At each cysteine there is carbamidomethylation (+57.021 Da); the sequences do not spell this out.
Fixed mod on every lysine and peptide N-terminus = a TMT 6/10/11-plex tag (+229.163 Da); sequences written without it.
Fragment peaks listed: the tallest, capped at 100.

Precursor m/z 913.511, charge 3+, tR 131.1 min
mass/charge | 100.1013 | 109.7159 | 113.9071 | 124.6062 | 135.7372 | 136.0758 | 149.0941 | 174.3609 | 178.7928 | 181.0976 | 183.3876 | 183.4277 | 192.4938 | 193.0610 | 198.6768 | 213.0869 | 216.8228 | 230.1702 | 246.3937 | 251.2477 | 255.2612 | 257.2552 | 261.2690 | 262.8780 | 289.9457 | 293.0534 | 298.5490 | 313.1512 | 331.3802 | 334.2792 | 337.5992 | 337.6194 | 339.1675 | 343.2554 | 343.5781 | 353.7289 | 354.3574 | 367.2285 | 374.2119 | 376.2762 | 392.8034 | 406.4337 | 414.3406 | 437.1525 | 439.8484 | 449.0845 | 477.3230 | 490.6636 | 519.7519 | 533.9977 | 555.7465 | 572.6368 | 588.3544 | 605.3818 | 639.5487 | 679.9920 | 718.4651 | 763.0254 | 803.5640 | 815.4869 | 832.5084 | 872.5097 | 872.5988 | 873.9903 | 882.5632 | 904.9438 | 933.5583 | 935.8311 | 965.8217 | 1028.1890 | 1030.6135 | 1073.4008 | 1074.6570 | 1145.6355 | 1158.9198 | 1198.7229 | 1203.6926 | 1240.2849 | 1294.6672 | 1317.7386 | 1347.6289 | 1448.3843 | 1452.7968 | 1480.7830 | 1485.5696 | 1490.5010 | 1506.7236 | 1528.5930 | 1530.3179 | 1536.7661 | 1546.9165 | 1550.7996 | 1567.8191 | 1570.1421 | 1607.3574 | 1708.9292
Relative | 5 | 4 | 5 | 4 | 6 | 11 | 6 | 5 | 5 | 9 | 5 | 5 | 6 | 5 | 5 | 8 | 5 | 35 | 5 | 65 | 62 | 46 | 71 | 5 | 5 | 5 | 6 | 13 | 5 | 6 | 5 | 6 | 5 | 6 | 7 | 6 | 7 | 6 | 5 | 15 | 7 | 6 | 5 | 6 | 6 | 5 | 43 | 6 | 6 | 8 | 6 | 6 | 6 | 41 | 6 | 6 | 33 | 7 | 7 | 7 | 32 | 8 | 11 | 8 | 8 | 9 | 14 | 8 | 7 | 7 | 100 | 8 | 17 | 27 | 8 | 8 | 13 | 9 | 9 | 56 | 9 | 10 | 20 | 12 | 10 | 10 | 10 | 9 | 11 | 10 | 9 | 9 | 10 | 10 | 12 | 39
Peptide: LKTASDENYLDPTNLQTK
P(correct): 99%
Modifications: only the fixed ones
Formula: C112[13C]12H203N26[15N]3O39
Source protein: Spectrin alpha (MGAL_10B045158, A0A8B6D810)
Location: 596-613
Species: Mytilus galloprovincialis
Observed mass: 2737.511 Da
Peaks accounted for:
- immonium Y, 136.0758
- tag ion, 230.1702
- internal PTN, 313.1512
- b_1, 343.2554
- y_1, 376.2762
- y_2, 477.3230
- y_3-NH3, 588.3544
- y_3, 605.3818
- y_4, 718.4651
- y_5-NH3, 815.4869
- y_5, 832.5084
- b_4, 872.5988
- y_6, 933.5583
- y_7, 1030.6135
- b_6, 1074.6570
- y_8, 1145.6355
- b_7, 1203.6926
- b_8, 1317.7386
- b_11, 1708.9292

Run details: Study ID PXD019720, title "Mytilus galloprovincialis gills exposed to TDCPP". Taxon: Mytilus galloprovincialis. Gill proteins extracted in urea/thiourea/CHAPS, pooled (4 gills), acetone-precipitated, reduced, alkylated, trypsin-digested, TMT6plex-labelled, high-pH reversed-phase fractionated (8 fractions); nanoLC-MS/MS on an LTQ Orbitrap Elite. Recorded for this sample: run type: fraction series; material: gills; mixed conditions: control, solvent control (acetone) and TDCPP 10 µg/L at 7 and 28 days; extract: high pH reversed-phase peptide fraction; fraction: fraction 5. Peptides were generated by digestion with trypsin. MS/MS acquired on LTQ Orbitrap Elite.